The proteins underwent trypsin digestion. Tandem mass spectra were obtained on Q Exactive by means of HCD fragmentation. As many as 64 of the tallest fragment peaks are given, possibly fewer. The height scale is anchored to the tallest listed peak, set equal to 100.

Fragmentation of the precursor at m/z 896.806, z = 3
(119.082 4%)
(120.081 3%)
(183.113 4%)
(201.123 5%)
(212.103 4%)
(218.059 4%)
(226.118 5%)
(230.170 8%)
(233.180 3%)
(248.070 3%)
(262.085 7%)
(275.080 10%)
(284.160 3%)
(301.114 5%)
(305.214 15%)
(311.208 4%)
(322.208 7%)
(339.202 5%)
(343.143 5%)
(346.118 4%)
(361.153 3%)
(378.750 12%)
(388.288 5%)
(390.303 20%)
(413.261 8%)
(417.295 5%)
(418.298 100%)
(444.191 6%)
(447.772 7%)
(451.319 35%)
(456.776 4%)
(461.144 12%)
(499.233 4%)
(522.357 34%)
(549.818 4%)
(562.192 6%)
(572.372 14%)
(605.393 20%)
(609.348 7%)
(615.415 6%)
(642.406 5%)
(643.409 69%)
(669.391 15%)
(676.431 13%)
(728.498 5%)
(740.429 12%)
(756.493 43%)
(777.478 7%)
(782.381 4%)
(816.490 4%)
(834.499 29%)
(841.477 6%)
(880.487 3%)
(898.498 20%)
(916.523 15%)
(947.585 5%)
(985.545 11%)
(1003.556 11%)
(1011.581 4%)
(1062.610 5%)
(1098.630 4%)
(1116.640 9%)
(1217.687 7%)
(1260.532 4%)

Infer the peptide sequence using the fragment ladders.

Precursor record: m/z 896.806 | charge 3+ | neutral mass 2687.396 Da.

y series, reading in from the C-terminus, initial value water plus a proton (19.018):
y1 451.319: +432.301 = K(+304.21)
y2 522.357: +71.038 = A
y3 669.391: +147.034 = M(+15.99)
y4 740.429: +71.038 = A
y5 841.477: +101.048 = T
y6 898.498: +57.021 = G
y7 1011.581: +113.083 = L/I
The last y ion falls 1676.82 short of MH+, which corresponds to residues not identified by this step

b series, N-terminal end first, starting from the mass of a proton (1.007):
b1 418.298: +417.291 = L/I with the terminal +304.21
b3 572.372: +154.074 = a gap that could be G + P
b4 643.409: +71.037 = A
b5 756.493: +113.084 = L/I
b6 916.523: +160.030 = C(+57.02)
b7 1003.556: +87.033 = S
b8 1116.640: +113.084 = L/I
b9 1217.687: +101.047 = T

Between the cleavages of b 1217.687 and y 1011.581, by the precursor mass: 460.14 = residues not identified by this step

Sequence with mass gaps: (+304.21)-L(154.074 Da)ALC(+57.02)SLT(460.14 Da)LGTAM(+15.99)AK(+304.21). Each L may be isoleucine.

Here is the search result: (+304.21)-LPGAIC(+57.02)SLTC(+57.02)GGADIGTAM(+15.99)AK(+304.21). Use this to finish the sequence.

PG weighs 154.074, for the gap of 154.074.
C(+57.02)GGAD weighs 460.138, for the gap of 460.14.
Its calculated mass is 2687.394 Da, and the precursor gives 2687.396.

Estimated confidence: 99%
Labelled peaks: {"183.113": "internal SL-H2O", "201.123": "internal SL", "218.059": "internal C(+57.02)G", "226.118": "internal PGA", "248.070": "internal C(+57.02)S", "262.085": "internal TC(+57.02)", "275.080": "internal C(+57.02)GG", "301.114": "internal GGAD", "305.214": "whole tag", "339.202": "internal PGAI", "343.143": "internal IC(+57.02)S-H2O", "346.118": "internal C(+57.02)GGA", "361.153": "internal IC(+57.02)S", "390.303": "a1", "418.298": "b1", "451.319": "y1", "499.233": "internal PGAIC(+57.02)", "522.357": "y2", "572.372": "b3", "605.393": "y3-CH4SO", "615.415": "a4", "643.409": "b4", "669.391": "y3", "676.431": "y4-CH4SO", "728.498": "a5", "740.429": "y4", "756.493": "b5", "777.478": "y5-CH4SO", "834.499": "y6-CH4SO", "841.477": "y5", "880.487": "y6-H2O", "898.498": "y6", "916.523": "b6", "947.585": "y7-CH4SO", "985.545": "b7-H2O", "1003.556": "b7", "1011.581": "y7", "1062.610": "y8-CH4SO", "1098.630": "b8-H2O", "1116.640": "b8", "1217.687": "b9"}